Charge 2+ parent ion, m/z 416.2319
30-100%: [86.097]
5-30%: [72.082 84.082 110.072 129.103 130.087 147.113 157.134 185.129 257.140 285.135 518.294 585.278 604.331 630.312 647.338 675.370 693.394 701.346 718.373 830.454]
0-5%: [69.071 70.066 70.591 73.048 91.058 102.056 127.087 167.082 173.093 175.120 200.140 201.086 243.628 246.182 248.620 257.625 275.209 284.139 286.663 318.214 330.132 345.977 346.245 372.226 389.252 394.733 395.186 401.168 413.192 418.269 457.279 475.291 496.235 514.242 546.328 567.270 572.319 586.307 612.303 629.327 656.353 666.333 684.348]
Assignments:
147.113  y1 +K
318.214  y2 +K[Carbamyl]
389.252  y3 +A
518.294  y4 +E
647.338  y5 +E
718.373  y6 +A
185.129  b2 +IA
129.103  y1-H2O
130.087  y1-NH3
372.226  y3-NH3
629.327  y5-H2O
630.312  y5-NH3
701.346  y6-NH3
157.134  a2
173.093  internal AE-CO
201.086  internal AE
330.132  internal AEE
401.168  internal AEEA
84.082  imm(K-NH3)
86.097  imm(L/I)
102.056  imm(E)
Putative peptide: IAEEAK[Carbamyl]K
ID confidence: high, 90%
Molecular formula: C35H62N10O13
Calculated monoisotopic mass: 830.4498 Da
Mass error: -0.6 ppm
Cleavages seen: 6 of 6
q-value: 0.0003
Observed mass: 830.449 Da
Order not shown by the fragments: none

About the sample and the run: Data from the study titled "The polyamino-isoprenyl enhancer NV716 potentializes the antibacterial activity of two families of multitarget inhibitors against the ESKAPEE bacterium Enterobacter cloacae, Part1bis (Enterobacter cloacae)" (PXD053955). Organism: Enterobacter cloacae. The proteins underwent trypsin digestion. Acquisition was done on Q Exactive Plus. Note that fragments of known charge are reported as if singly charged.